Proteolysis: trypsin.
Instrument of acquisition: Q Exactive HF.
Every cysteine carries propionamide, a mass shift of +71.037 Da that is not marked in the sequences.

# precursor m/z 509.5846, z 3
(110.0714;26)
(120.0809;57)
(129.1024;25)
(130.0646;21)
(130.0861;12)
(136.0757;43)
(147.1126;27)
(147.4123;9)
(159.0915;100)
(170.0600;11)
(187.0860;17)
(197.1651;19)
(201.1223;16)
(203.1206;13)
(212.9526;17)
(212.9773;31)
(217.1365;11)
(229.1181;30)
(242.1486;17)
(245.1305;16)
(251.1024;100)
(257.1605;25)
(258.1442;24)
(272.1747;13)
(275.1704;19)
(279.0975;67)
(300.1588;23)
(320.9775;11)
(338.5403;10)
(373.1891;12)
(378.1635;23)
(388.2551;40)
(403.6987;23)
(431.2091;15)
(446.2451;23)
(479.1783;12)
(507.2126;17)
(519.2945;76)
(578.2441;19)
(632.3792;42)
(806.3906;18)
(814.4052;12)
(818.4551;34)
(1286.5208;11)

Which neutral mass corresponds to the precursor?
Taking the proton mass 1.00728 off the m/z and then multiplying by 3 gives 1525.732 Da.

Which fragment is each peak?
m/z 129.1024: y1-H2O
m/z 130.0861: y1-NH3
m/z 136.0757: Imm-Y
m/z 147.1126: y1
m/z 159.0915: Imm-W
m/z 201.1223: int. VE-CO
m/z 217.1365: int. LM-CO
m/z 229.1181: int. VE
m/z 242.1486: int. LQ
m/z 245.1305: int. LM
m/z 251.1024: a2
m/z 257.1605: y2-H2O
m/z 258.1442: y2-NH3
m/z 275.1704: y2
m/z 279.0975: b2
m/z 373.1891: int. MLQ
m/z 378.1635: b3
m/z 388.2551: y3
m/z 431.2091: int. MWL
m/z 507.2126: b4
m/z 519.2945: y4
m/z 578.2441: b5
m/z 632.3792: y5
m/z 818.4551: y6

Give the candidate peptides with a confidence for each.
DYVEAMWLMLQK
Estimated probability: 99%
Alternative assignments: none found